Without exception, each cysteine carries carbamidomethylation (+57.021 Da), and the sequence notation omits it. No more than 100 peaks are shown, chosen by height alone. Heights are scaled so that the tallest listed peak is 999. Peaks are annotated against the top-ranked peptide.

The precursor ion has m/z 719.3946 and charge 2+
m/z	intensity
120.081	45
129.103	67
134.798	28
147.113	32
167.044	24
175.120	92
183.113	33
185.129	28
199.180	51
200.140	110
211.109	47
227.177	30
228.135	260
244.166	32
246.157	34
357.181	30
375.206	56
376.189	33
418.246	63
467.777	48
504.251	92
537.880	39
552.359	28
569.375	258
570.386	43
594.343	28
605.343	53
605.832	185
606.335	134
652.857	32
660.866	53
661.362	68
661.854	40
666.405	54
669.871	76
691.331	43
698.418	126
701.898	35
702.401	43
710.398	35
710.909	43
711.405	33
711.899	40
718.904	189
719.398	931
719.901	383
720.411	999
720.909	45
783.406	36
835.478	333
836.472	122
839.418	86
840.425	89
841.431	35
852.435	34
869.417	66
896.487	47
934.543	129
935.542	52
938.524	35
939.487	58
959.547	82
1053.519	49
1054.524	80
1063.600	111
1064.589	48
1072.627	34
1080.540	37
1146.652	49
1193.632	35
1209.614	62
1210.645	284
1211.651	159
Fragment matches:
- 175.120: y1 +R
- 246.157: y2 +A
- 569.375: y5 +PLI
- 698.418: y6 +Q(+0.98)
- 835.478: y7 +H
- 418.246: y7^2+
- 934.543: y8 +V
- 467.777: y8^2+
- 1063.600: y9 +E
- 1210.645: y10 +F
- 605.832: y10^2+
- 669.871: y11^2+ +Q
- 228.135: b2 +VQ
- 375.206: b3 +F
- 504.251: b4 +E
- 869.417: b7 +VHQ(+0.98)
- 552.359: y5-NH3
- 1193.632: y10-NH3
- 660.866: y11-H2O^2+
- 661.362: y11-NH3^2+
- 211.109: b2-NH3
- 200.140: a2
- 710.398: prec-H2O^2+
- 719.398: prec^2+
- 185.129: int. IA
- 199.180: int. LI-CO
- 227.177: int. LI
- 376.189: int. FEV
- 120.081: imm. F
- 606.335: y10^2+ isotope
- 719.901: prec^2+ isotope
- 935.542: y8 isotope
- 1211.651: y10 isotope
Proposed peptide: VQFEVHQ(+0.98)PLIAR
Probability: 99%
PTMs: deamidation on Q7; Elemental formula: C66H104N18O18; Theoretical neutral mass: 1436.7776 Da; Precursor error: -2.1 ppm; Explained intensity: 60%; Backbone bonds with an ion: 9 of 11; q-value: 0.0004; Measured neutral mass: 1436.775 Da

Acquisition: The protein sample was treated with trypsin for digestion. MS2 spectra: HCD, acquired on LTQ Orbitrap Elite.